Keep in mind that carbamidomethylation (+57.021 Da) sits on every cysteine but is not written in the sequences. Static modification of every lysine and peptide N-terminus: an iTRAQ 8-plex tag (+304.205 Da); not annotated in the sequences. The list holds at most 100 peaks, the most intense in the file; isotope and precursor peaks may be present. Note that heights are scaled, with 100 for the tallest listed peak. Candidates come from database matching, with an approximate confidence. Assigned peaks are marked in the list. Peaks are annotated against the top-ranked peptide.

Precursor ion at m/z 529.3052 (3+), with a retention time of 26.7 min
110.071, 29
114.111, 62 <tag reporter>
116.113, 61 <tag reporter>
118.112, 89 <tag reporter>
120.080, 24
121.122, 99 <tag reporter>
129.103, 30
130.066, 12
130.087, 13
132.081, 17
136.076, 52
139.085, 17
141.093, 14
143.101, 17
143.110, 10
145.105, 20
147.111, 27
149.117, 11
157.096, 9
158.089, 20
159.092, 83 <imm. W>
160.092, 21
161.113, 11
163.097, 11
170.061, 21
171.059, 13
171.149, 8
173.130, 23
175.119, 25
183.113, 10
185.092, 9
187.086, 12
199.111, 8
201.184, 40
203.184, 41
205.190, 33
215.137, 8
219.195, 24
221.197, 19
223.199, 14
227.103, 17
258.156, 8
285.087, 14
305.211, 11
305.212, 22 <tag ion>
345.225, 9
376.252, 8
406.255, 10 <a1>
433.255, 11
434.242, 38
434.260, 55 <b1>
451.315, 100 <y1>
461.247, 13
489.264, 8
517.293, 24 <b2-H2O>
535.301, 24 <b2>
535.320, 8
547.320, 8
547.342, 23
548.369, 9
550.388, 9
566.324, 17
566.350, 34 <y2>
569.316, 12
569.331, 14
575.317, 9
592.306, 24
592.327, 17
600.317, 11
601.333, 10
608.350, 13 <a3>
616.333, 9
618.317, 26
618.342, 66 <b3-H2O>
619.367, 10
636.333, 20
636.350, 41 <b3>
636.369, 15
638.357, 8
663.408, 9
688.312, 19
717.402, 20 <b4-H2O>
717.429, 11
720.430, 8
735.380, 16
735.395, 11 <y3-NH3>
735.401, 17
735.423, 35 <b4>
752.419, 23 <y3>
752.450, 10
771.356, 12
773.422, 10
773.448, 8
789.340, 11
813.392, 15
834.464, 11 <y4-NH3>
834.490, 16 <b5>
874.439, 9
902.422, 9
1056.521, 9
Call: ETTVVWDK [99%]
Formula: C58[13C]14H116N16[15N]2O21; Calculated monoisotopic mass: 1584.8973 Da; Mass error: -2.2 ppm; Intensity explained: 42%; Bonds covered: 7 of 7; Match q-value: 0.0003; Neutral mass: 1584.894 Da

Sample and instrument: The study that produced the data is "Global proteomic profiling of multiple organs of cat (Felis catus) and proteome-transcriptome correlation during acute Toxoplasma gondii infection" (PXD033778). The sample was prepared from Felis catus. Conditions of this sample: time: 7 days post-infection. The peptides come from proteins digested with trypsin. Acquisition instrument: TripleTOF 5600.